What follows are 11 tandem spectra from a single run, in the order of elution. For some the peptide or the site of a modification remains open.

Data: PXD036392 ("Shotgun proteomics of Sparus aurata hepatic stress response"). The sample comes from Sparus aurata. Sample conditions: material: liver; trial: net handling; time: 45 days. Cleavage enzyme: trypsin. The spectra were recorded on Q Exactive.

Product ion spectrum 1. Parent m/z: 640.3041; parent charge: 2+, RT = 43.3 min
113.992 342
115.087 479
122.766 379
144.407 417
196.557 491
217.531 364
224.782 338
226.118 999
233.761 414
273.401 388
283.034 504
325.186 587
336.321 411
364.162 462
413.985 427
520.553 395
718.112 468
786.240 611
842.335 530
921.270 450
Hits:
1) PQVIADYEC(cam)GK 65%
Annotation: 364.162: y3 +C(cam)GK, 842.335: y7, 226.118: b2 +PQ, 325.186: b3 +V

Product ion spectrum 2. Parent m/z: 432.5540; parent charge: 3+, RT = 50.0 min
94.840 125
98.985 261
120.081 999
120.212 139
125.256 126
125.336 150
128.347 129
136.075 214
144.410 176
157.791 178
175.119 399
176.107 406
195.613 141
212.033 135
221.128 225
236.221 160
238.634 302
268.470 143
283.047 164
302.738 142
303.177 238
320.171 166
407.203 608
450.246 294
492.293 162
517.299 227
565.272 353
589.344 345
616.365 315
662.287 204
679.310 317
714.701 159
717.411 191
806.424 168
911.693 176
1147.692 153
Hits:
1) YRSPLNDFQR 99%
Formula: C57H86N18O17 | Calculated mass: 1294.6418 Da | Backbone bonds with an ion: 7 of 9 | Taxon: Sparus aurata | Peptide ends: one end was not made by the enzyme | Order taken from the database: Y1-R2, P4-L5
Annotation: 175.119: y1 +R, 303.177: y2 +Q, 450.246: y3 +F, 565.272: y4 +D, 679.310: y5 +N, 320.171: b2 +YR, 407.203: b3 +S, 662.287: y5-NH3, 120.081: Imm-F, 136.075: Imm-Y

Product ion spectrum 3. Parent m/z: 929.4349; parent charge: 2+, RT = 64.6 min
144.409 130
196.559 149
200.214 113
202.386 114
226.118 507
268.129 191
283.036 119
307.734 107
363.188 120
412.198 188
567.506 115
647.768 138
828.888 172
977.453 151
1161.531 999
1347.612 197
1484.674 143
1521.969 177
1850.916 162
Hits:
1) PSTPQWPSNQDGSLTDK 90%
Formula: C79H120N22O30 | Calculated mass: 1856.8541 Da | Backbone bonds with an ion: 4 of 16 | Taxon: Sparus aurata | Order taken from the database: P1-Q5, P7-S8, N9-L14, T15-K17
Annotation: 363.188: y3 +TDK, 977.453: y9, 1161.531: y11 +PS, 1347.612: y12 +W, 828.888: y15-NH3++, 268.129: b3-H2O, 226.118: int(PQ), 412.198: int(PQW)

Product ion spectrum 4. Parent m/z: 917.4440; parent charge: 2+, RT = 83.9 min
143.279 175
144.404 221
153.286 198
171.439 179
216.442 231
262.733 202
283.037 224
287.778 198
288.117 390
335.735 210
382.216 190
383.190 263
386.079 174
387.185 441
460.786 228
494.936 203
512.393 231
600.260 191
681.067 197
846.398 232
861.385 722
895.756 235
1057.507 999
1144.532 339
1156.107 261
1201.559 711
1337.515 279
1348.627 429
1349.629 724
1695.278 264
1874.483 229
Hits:
1) TGEVVFGSPVPVC(cam)SENR 90%
Formula: C78H124N22O27S | Calculated mass: 1832.8727 Da | Backbone bonds with an ion: 7 of 16 | Taxon: Sparus aurata | Peptide ends: one end was not made by the enzyme | Order taken from the database: T1-E3, P9-V10, P11-R17
Annotation: 861.385: y7, 1057.507: y9 +PV, 1144.532: y10 +S, 1201.559: y11 +G, 1348.627: y12 +F, 288.117: b3 +TGE, 387.185: b4 +V

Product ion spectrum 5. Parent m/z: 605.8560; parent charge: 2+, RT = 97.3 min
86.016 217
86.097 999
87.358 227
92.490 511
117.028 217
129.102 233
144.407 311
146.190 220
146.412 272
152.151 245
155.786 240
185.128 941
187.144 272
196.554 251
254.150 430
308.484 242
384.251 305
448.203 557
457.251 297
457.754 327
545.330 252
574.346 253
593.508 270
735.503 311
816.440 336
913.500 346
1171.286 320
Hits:
1) ALLPGVVLN(deam)GEK 75%
Annotation: 448.203: y4, 816.440: y8, 913.500: y9 +P, 457.251: y9++, 185.128: b2 +AL, 129.102: y1-H2O, 254.150: int(PGV), 86.097: Imm-L/I, 457.754: y9++ iso1

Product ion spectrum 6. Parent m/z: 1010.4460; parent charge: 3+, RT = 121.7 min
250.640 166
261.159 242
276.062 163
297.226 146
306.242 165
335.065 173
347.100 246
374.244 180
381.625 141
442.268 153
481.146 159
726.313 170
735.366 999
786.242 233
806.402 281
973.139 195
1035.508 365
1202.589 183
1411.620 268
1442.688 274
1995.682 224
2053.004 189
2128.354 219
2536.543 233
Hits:
1) DC(cam)ALSEVSVNDPQDGPFYTQAPGSEAFK 60%
Annotation: 735.366: y7, 806.402: y8 +A, 1035.508: y10 +TQ, 1442.688: y13 +PFY, 276.062: b2 +DC(cam), 347.100: b3 +A

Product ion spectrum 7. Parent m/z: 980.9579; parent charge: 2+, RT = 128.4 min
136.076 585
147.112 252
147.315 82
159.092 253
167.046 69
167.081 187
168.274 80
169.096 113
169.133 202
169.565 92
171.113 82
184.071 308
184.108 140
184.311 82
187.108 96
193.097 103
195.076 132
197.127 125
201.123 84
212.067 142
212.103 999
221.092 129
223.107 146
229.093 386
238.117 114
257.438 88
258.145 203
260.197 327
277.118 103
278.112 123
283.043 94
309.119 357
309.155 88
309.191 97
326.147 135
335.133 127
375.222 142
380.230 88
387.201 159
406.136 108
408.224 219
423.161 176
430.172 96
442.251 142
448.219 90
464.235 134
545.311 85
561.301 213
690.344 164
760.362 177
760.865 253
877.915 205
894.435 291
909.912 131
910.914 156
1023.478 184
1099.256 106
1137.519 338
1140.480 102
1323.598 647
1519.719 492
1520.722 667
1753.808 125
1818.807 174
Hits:
1) NNPNPVWNEGFEWDLK isolated at M+2 99%
Formula: C90H123N23O27 | Calculated mass: 1957.8959 Da | Backbone bonds with an ion: 12 of 15 | Taxon: Sparus aurata | Order taken from the database: P5-V6, G10-F11
Annotation: 147.112: y1 +K, 260.197: y2 +L, 375.222: y3 +D, 561.301: y4 +W, 690.344: y5 +E, 894.435: y7 +GF, 1023.478: y8 +E, 1137.519: y9 +N, 1323.598: y10 +W, 1519.719: y12 +PV, 760.362: y12++, 229.093: b2 +NN, 326.147: b3 +P, 212.067: b2-NH3, 309.119: b3-NH3, 423.161: b4-NH3, 309.155: int(PNP), 408.224: int(PNPV), 430.172: int(WNE), 159.092: Imm-W, 760.865: y12++ iso1, 1520.722: y12 iso1

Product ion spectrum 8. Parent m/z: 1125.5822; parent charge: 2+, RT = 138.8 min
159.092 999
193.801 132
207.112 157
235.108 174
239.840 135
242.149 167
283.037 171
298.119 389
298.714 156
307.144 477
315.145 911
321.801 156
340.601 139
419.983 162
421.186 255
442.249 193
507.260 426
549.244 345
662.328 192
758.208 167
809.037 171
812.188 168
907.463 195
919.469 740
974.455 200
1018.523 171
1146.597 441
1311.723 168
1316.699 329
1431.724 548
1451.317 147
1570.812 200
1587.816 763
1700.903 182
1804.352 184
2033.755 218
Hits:
1) AYWQIGVDGLQVGNQLSLC(cam)K isolated at M+1 90%
Formula: C100H157N27O30S | Calculated mass: 2248.1310 Da | Backbone bonds with an ion: 11 of 19 | Taxon: Sparus aurata | Order taken from the database: A1-Y2, G6-V7, G9-L10, G13-L16, S17-L18, C19-K20
Annotation: 307.144: y2 +C(cam)K, 507.260: y4 +SL, 919.469: y8, 1018.523: y9 +V, 1146.597: y10 +Q, 1316.699: y12 +GL, 1431.724: y13 +D, 1587.816: y15 +GV, 1700.903: y16 +I, 235.108: b2 +AY, 421.186: b3 +W, 549.244: b4 +Q, 662.328: b5 +I, 207.112: a2, 242.149: int(QI), 315.145: int(WQ), 159.092: Imm-W

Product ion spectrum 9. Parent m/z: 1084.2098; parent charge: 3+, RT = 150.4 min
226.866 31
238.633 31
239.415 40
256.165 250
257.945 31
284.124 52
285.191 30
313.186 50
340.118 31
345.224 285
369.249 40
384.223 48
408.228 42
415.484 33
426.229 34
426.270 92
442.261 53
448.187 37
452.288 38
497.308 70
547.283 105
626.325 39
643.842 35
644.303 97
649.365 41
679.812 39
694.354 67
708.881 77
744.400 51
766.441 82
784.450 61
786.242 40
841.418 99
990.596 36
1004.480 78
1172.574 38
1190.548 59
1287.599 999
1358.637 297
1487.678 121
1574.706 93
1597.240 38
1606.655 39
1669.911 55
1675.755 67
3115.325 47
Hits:
1) ALALGASTVMM(ox)GSLLAATSEAPGEYFFSDGIR isolated at M+1 50%
2) ALALGASTVM(ox)MGSLLAATSEAPGEYFFSDGIR isolated at M+1 40%
These differ only in where the modification sits.
Taxon: Sparus aurata
Annotation for the leading candidate: 345.224: y3 +GIR, 547.283: y5 +SD, 694.354: y6 +F, 841.418: y7 +F, 1004.480: y8 +Y, 1190.548: y10 +GE, 1287.599: y11 +P, 644.303: y11++, 1358.637: y12 +A, 1487.678: y13 +E, 1574.706: y14 +S, 1675.755: y15 +T, 256.165: b3 +ALA, 369.249: b4 +L, 426.270: b5 +G, 497.308: b6 +A, 784.450: b9 +STV, 766.441: b9-H2O, 284.124: int(PGE), 313.186: int(ALGA)

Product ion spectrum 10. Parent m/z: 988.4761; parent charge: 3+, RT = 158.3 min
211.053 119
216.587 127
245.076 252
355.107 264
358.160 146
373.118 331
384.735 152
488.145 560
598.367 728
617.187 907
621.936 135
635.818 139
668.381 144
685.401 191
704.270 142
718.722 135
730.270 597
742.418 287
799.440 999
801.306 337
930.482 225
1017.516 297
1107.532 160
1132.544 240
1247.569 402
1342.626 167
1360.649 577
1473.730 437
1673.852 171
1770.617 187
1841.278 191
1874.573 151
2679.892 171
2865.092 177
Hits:
1) C(cam)TQ(-nh3)DELAASAFLTVLLDDSMGGSPVQVR 75%
Annotation: 598.367: y5, 685.401: y6 +S, 742.418: y7 +G, 799.440: y8 +G, 930.482: y9 +M, 1017.516: y10 +S, 1132.544: y11 +D, 1247.569: y12 +D, 1360.649: y13 +L, 1473.730: y14 +L, 1673.852: y16 +TV, 373.118: b3 +C(cam)TQ(-nh3), 488.145: b4 +D, 617.187: b5 +E, 730.270: b6 +L, 801.306: b7 +A, 355.107: b3-H2O, 245.076: int(DE), 358.160: int(DEL)

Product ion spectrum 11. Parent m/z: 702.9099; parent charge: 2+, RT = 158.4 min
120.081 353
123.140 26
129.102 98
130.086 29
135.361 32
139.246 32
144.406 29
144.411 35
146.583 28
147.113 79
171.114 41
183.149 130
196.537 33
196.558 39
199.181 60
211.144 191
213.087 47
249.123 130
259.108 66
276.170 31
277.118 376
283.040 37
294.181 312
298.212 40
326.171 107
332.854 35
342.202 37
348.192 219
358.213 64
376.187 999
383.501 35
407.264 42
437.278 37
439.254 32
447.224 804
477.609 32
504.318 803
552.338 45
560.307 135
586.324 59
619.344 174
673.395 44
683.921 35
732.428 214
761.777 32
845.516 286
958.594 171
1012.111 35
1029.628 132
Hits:
1) (fo)-TFVALILDPIFK 90%
Formula: C70H109N13O17 | Calculated mass: 1403.8064 Da | Backbone bonds with an ion: 10 of 11 | Order taken from the database: T1-F2
Annotation: 147.113: y1 +K, 294.181: y2 +F, 407.264: y3 +I, 504.318: y4 +P, 619.344: y5 +D, 732.428: y6 +L, 845.516: y7 +I, 958.594: y8 +L, 1029.628: y9 +A, 277.118: b2 +(fo)-TF, 376.187: b3 +V, 447.224: b4 +A, 560.307: b5 +L, 673.395: b6 +I, 129.102: y1-H2O, 130.086: y1-NH3, 276.170: y2-H2O, 259.108: b2-H2O, 249.123: a2, 348.192: a3, 171.114: int(VA), 183.149: int(PI-CO), 211.144: int(PI), 213.087: int(DP), 298.212: int(ALI), 326.171: int(LDP), 342.202: int(ILD), 358.213: int(PIF), 439.254: int(ILDP), 120.081: Imm-F